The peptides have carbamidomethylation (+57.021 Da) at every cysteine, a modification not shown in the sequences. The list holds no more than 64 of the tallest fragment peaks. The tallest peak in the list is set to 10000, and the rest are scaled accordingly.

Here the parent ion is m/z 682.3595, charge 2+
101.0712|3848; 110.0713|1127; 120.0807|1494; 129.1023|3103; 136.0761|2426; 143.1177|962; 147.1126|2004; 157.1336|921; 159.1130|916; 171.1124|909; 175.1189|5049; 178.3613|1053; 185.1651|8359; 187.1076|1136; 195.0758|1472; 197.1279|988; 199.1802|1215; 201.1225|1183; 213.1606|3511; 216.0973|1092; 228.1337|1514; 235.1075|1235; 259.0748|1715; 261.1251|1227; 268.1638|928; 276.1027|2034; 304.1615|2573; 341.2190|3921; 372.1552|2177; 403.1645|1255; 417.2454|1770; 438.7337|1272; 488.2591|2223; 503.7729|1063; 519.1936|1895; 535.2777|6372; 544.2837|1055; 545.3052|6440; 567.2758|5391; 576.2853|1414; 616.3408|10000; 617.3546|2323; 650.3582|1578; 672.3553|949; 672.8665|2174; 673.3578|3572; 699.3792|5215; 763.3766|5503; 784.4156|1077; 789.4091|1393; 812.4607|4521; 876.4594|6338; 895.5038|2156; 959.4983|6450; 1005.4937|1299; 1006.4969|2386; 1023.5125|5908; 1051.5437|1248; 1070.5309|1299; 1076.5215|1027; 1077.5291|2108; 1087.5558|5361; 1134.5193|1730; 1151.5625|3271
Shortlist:
1. IVQM[Oxidation]LM[Oxidation]AGAIER - very strong
Mods: oxidation on M4 and oxidation on M6; Formula: C57H102N16O18S2; Monoisotopic mass: 1362.6999 Da; Precursor error: +3.3 ppm; Cleavages seen: 9 of 11; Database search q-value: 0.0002; Protein match: Flagellar secretion chaperone FliS (fliS, Q9KQ65); Precursor neutral mass: 1362.704 Da
Labelled peaks: y1 (175.1189); y2 (304.1615); y3 (417.2454); y5 (545.3052); y6 (616.3408); y7 (763.3766); y8 (876.4594); y8^2+ (438.7337); y10 (1151.5625); y10^2+ (576.2853); b2 (213.1606); b3 (341.2190); b4 (488.2591); y7-CH4SO (699.3792); y8-CH4SO (812.4607); y9-CH4SO (959.4983); y9-H2O (1005.4937); y10-CH4SO (1087.5558); y10-NH3 (1134.5193); y10-CH4SO^2+ (544.2837); y10-H2O^2+ (567.2758); a2 (185.1651); p-CH4SO^2+ (650.3582); p-H2O^2+ (673.3578); int(VQ) (228.1337); int(M[Oxidation]L) (261.1251); int(QM[Oxidation]) (276.1027); Imm-Q (101.0712)

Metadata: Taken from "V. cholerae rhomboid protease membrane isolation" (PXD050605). The sample material stems from Vibrio cholerae O1 biovar El Tor str. N16961. Experimental condition: strain: N16961; material: membrane fraction; fraction: gel band 10. Protein digestion was performed with trypsin. Instrument = Orbitrap Fusion Lumos.